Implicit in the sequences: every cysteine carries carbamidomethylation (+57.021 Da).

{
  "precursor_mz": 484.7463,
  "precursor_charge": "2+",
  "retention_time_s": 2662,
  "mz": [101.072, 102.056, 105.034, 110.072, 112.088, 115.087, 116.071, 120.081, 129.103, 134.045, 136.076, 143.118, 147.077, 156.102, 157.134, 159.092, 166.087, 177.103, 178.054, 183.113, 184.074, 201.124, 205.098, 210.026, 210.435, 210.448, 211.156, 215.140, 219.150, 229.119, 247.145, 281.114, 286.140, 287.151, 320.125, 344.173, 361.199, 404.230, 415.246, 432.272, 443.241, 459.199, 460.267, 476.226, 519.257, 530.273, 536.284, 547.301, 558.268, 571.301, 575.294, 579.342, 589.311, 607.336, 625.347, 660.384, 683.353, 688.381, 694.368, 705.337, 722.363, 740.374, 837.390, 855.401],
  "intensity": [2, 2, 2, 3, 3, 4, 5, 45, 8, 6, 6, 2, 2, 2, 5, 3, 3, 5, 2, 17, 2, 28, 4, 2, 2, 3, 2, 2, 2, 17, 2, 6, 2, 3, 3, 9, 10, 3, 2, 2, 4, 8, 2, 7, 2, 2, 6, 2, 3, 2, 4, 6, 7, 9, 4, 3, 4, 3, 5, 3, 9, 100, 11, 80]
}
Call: IDGFRVFD
Posterior probability: 99%
Formula: C45H65N11O13 | Precursor mass error: +1.8 ppm | Share of listed intensity explained: 71% | Bonds covered: 7 of 7 | Neutral mass: 967.478 Da
Ion assignments:
y1 +D: 134.045
y2 +F: 281.114
y4 +RV: 536.284
y5 +F: 683.353
y6 +G: 740.374
y7 +D: 855.401
b2 +ID: 229.119
b3 +G: 286.140
b5 +FR: 589.311
b6 +V: 688.381
y4-NH3: 519.257
y6-H2O: 722.363
y7-H2O: 837.390
b5-H2O: 571.301
a2: 201.124
a6: 660.384
int. GF-CO: 177.103
int. GF: 205.098
int. VF-CO: 219.150
int. VF: 247.145
int. DGF: 320.125
int. GFR: 361.199
int. GFRV: 460.267
int. DGFR: 476.226
immonium R-NH3: 112.088
immonium F: 120.081

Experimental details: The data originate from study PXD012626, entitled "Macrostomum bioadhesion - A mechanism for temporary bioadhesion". This sample is of Macrostomum lignano origin. Peptides were produced with Lys-N as the protease. Tandem mass spectra were obtained on Q Exactive by means of HCD fragmentation.